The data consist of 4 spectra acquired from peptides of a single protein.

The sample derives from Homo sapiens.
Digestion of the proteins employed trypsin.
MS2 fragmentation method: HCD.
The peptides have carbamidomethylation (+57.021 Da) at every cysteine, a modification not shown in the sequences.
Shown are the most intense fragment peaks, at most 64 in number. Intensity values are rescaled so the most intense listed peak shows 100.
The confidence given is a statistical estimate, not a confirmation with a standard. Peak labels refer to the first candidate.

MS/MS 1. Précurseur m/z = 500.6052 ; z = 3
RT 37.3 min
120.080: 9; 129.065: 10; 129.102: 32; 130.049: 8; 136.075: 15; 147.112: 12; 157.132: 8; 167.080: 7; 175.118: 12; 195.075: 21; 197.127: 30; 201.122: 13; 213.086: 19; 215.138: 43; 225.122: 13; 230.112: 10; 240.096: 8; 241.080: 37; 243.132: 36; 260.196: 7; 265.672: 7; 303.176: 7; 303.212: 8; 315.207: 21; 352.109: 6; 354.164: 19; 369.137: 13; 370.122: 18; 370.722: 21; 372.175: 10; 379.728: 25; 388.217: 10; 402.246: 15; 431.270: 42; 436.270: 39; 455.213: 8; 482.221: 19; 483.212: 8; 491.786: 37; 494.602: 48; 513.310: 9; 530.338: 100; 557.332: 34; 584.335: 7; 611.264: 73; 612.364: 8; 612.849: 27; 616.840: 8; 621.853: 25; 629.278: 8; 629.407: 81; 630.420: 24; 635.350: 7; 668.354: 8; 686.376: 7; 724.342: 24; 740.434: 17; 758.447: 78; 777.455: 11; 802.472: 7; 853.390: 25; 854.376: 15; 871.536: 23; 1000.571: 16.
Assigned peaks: y(4) 530.338, y(5) 629.407, y(6) 758.447, b(5)-H2O 611.264, p-H2O+++ 494.602, internal EI-CO 215.138, y(3) 431.270, y(7)++ 436.270, y(8)-H2O++ 491.786, b(2)-NH3 241.080, internal EI 243.132, y(9)++ 557.332, y(1)-H2O 129.102, y(10)-H2O++ 612.849, y(6)++ 379.728, b(7)-H2O 853.390, y(10)++ 621.853, b(6)-H2O 724.342, y(7) 871.536, y(5)++ 315.207, y(6)-H2O++ 370.722, internal EEI-H2O 354.164, b(4)-H2O 482.221, b(3)-NH3 370.122, y(6)-H2O 740.434, y(8) 1000.571, b(7)-NH3 854.376, b(3)-H2O 369.137, internal EI-H2O 225.122, y(1) 147.112, internal EEI 372.175, a(2) 230.112, y(4)-NH3 513.310, b(2)-H2O 240.096, y(2) 303.212, b(5) 629.278, y(4)++ 265.672, y(11)++ 686.376
Best candidate: QEEIEIEVVQRK
Match confidence: 99%

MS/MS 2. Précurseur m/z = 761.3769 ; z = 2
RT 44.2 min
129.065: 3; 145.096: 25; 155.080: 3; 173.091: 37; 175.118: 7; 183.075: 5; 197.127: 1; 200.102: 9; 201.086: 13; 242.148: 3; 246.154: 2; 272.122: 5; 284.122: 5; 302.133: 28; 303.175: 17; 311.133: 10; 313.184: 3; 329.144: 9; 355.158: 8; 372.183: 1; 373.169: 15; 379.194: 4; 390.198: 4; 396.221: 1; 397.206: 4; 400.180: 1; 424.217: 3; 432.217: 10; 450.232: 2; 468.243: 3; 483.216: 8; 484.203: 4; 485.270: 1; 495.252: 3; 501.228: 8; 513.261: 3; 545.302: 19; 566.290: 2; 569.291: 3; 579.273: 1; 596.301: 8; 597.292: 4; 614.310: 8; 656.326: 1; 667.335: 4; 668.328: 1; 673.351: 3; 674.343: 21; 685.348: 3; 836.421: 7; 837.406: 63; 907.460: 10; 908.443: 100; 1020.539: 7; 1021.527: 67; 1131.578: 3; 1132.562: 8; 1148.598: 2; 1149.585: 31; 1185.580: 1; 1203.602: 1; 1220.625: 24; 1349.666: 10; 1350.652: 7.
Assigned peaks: y(8) 908.443, y(9) 1021.527, y(7) 837.406, b(2) 173.091, y(10) 1149.585, b(3) 302.133, a(2) 145.096, y(11) 1220.625, y(6) 674.343, y(5) 545.302, y(3) 303.175, b(4) 373.169, internal AE 201.086, y(12) 1349.666, y(4) 432.217, internal EAQ-H2O 311.133, internal EAQ 329.144, internal AQ 200.102, b(5) 501.228, b(4)-H2O 355.158, b(6) 614.310, y(10)-NH3 1132.562, b(5)-H2O 483.216, b(6)-H2O 596.301, y(1) 175.118, b(3)-H2O 284.122, internal AE-H2O 183.075, internal AEA 272.122, b(7)-H2O 667.335, b(5)-NH3 484.203, b(7) 685.348, internal AQL 313.184, b(2)-H2O 155.080, internal GA 129.065, internal QL 242.148, y(10)-H2O 1131.578, y(10)-H2O++ 566.290, y(2) 246.154, b(7)-NH3 668.328, y(11)-NH3 1203.602, internal AEAQ 400.180
Best candidate: TAEAQLAYELQ(+0.98)GAR
Match confidence: 99%

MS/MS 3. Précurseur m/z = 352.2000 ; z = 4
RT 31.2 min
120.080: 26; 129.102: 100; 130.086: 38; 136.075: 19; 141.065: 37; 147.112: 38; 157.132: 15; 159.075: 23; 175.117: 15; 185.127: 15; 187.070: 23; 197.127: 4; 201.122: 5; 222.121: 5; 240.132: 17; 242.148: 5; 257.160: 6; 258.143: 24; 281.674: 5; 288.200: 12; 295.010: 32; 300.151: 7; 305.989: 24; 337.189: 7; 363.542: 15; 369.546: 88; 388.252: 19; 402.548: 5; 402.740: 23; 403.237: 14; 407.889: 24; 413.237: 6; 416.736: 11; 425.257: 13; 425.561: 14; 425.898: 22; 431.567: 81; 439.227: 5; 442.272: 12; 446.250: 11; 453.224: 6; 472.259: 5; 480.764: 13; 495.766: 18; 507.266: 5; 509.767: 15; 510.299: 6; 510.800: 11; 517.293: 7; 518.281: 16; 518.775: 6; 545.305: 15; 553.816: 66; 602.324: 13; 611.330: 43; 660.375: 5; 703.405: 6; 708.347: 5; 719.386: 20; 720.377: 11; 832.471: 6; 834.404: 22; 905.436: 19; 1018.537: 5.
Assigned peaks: y(1)-H2O 129.102, y(9)+++ 369.546, y(11)+++ 431.567, y(9)++ 553.816, y(10)++ 611.330, y(1) 147.112, y(1)-NH3 130.086, imm. F 120.080, y(10)+++ 407.889, b(5)++ 258.143, internal AD-CO 159.075, internal AD 187.070, y(3) 388.252, b(9)++ 509.767, a(2) 157.132, y(9)-NH3++ 545.305, b(2) 185.127, y(10)-H2O++ 602.324, y(7)++ 446.250, y(4) 517.293, b(3) 300.151, y(2)-H2O 257.160, y(8)++ 510.299, internal LQ 242.148
Best candidate: IADSKRAFELQK
Match confidence: 99%

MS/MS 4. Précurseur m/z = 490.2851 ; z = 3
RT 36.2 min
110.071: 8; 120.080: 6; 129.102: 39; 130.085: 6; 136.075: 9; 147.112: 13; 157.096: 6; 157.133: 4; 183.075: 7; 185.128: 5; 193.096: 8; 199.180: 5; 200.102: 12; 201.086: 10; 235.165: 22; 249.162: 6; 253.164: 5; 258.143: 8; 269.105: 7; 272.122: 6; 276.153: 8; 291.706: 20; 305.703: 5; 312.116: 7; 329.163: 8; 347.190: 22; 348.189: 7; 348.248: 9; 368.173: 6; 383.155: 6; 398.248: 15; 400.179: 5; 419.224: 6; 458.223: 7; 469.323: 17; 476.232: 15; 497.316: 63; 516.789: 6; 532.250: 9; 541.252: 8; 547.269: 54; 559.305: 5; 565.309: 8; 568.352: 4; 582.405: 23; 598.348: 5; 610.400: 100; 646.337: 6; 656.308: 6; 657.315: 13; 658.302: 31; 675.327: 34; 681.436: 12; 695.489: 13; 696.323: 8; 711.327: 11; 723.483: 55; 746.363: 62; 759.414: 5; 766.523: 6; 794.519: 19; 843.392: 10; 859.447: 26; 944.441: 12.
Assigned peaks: y(7) 746.363, y(5) 547.269, y(1)-H2O 129.102, y(6) 675.327, y(6)-NH3 658.302, y(8) 859.447, y(3) 347.190, b(7) 794.519, y(4) 476.232, y(1) 147.112, y(6)-H2O 657.315, internal AQ 200.102, internal AE 201.086, y(6)-H2O++ 329.163, y(2)-H2O 258.143, y(2) 276.153, internal AE-H2O 183.075, y(4)-H2O 458.223, y(1)-NH3 130.085, internal AEA 272.122, b(5)++ 305.703, internal LA 185.128, internal AQAE 400.179, internal LA-CO 157.133
Best candidate: (+42.01)-VKQVLLAQAEAEK
Match confidence: 90%

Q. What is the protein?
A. Flotillin-2 (FLOT2, Q14254).

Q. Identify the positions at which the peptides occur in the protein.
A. IADSKRAFELQK (212-223), TAEAQLAYELQGAR (234-247), QEEIEIEVVQRK (254-265), VKQVLLAQAEAEK (306-318).

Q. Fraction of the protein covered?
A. The peptides cover 51 of the 428 residues, i.e. 12%.